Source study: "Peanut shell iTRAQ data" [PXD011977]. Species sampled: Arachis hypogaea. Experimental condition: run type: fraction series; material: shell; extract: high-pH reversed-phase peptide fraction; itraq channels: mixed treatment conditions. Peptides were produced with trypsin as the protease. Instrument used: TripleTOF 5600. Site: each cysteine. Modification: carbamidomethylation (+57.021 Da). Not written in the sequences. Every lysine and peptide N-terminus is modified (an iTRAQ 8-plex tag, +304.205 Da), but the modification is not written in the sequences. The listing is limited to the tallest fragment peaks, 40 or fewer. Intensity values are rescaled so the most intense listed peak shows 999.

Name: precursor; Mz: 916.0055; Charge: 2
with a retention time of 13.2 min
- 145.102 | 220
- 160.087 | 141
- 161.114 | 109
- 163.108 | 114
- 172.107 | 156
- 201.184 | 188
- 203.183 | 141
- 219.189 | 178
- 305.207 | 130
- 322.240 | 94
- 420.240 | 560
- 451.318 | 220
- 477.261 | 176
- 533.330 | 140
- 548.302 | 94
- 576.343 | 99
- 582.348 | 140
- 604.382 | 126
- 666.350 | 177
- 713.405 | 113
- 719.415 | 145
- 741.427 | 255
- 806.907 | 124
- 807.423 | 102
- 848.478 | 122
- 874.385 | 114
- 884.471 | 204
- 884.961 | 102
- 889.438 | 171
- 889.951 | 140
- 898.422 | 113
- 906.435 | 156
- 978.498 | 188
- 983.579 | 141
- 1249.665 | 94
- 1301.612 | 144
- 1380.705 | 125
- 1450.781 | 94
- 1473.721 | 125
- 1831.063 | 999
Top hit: DLAHIEEHMK, probability 0.99
Modified residues: only the fixed ones
Formula: C66[13C]14H131N21[15N]2O23S
Matched intensity: 26%
Bond coverage: 7 of 9
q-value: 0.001
Residues the ladder does not order: A3-H4, I5-E6
Peak labels:
- 145.102 | 220 unassigned
- 160.087 | 141 unassigned
- 161.114 | 109 unassigned
- 163.108 | 114 unassigned
- 172.107 | 156 unassigned
- 201.184 | 188 unassigned
- 203.183 | 141 unassigned
- 219.189 | 178 unassigned
- 305.207 | 130 unassigned
- 322.240 | 94 unassigned
- 420.240 | 560 b1
- 451.318 | 220 y1
- 477.261 | 176 unassigned
- 533.330 | 140 b2
- 548.302 | 94 unassigned
- 576.343 | 99 unassigned
- 582.348 | 140 y2
- 604.382 | 126 unassigned
- 666.350 | 177 unassigned
- 713.405 | 113 unassigned
- 719.415 | 145 y3
- 741.427 | 255 b4
- 806.907 | 124 unassigned
- 807.423 | 102 unassigned
- 848.478 | 122 y4
- 874.385 | 114 unassigned
- 884.471 | 204 unassigned
- 884.961 | 102 unassigned
- 889.438 | 171 unassigned
- 889.951 | 140 unassigned
- 898.422 | 113 unassigned
- 906.435 | 156 unassigned
- 978.498 | 188 unassigned
- 983.579 | 141 unassigned
- 1249.665 | 94 b8
- 1301.612 | 144 unassigned
- 1380.705 | 125 b9
- 1450.781 | 94 unassigned
- 1473.721 | 125 unassigned
- 1831.063 | 999 unassigned